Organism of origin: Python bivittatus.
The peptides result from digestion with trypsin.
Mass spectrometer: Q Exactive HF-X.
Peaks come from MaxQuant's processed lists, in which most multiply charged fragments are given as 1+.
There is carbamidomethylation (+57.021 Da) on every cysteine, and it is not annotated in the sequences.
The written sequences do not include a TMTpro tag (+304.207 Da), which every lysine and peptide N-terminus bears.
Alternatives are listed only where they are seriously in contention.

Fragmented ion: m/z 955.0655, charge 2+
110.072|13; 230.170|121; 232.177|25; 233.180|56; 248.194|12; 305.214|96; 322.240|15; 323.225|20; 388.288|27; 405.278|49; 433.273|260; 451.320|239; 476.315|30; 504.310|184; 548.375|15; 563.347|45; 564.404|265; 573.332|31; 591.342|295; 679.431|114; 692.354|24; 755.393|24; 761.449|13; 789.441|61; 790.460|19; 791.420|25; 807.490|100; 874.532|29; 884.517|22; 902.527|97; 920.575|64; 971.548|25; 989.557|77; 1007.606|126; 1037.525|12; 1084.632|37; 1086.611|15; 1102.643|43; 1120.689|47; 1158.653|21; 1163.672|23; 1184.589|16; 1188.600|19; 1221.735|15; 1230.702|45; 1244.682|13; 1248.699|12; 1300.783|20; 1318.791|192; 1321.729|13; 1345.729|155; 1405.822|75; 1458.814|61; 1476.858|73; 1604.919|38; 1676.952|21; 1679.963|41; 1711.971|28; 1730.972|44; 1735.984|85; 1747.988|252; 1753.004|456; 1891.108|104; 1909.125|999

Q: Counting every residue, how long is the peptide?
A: Number of residues: 12.

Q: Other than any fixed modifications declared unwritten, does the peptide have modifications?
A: Negative.

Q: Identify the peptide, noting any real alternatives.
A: QASPTLSLQDLK, 0.99

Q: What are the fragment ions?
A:
305.214  whole tag
405.278  a1
433.273  b1
451.320  y1
476.315  a2
504.310  b2
563.347  a3
564.404  y2
573.332  b3-18
591.342  b3
679.431  y3
761.449  a5
789.441  b5
790.460  y4-17
807.490  y4
874.532  a6
884.517  b6-18
902.527  b6
920.575  y5
971.548  b7-18
989.557  b7
1007.606  y6
1084.632  b8-18
1102.643  b8
1120.689  y7
1221.735  y8
1230.702  b9
1300.783  y9-18
1318.791  y9
1345.729  b10
1405.822  y10
1458.814  b11
1476.858  y11
1909.125  parent

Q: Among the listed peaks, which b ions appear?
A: b1, b2, b3, b5, b6, b7, b8, b9, b10 and b11.

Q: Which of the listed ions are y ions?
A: y1, y2, y3, y4, y5, y6, y7, y8, y9, y10 and y11.

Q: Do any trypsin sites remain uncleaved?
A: The peptide contains none.

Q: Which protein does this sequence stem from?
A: Alpha-1-syntrophin (SNTA1, A0A9F2WJG2), residues 184 to 195.